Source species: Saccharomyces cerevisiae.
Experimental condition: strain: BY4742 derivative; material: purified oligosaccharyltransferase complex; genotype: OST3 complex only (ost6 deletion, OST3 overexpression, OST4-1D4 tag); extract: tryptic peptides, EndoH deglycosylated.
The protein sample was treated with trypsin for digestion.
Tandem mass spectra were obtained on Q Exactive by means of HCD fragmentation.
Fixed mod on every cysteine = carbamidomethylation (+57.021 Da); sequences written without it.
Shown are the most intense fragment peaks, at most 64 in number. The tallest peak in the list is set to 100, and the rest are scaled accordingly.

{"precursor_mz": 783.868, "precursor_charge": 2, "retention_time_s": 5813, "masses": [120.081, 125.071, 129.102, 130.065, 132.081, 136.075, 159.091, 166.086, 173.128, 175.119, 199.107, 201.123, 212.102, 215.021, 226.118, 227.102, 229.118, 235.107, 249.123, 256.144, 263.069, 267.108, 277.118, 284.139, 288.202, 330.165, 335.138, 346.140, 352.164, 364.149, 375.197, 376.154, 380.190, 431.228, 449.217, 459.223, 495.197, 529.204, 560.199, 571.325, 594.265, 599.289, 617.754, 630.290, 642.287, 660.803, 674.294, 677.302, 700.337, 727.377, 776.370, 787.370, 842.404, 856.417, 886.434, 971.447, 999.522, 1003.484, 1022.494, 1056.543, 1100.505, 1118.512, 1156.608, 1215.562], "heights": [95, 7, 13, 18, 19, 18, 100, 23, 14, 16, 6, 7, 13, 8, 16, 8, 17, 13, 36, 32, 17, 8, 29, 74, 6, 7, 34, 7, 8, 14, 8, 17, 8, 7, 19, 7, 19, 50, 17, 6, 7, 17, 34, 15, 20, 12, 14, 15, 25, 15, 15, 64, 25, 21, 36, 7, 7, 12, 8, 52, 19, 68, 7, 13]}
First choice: FESIIHEFDPWF
Confidence: secure
Modifications: none; Elemental formula: C78H99N15O20; Cleavages seen: 8 of 11; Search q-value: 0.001; Protein match: Dolichyl-diphosphooligosaccharide--protein glycosyltransferase subunit STT3 (STT3, P39007); Neutral mass: 1565.721 Da; Termini: one end was not made by the enzyme; Order taken from the database: F1-E2, I4-H6
Peak identities: 166.09: y1, 352.16: y2, 449.22: y3, 277.12: b2, 364.15: b3, 727.38: b6, 856.42: b7, 1003.48: b8, 1118.51: b9, 1215.56: b10, 346.14: b3-H2O, 459.22: b4-H2O, 1100.51: b9-H2O, 249.12: a2, 330.17: int ESI, 380.19: int IHE, 529.20: int HEFD, 120.08: immonium F, 159.09: immonium W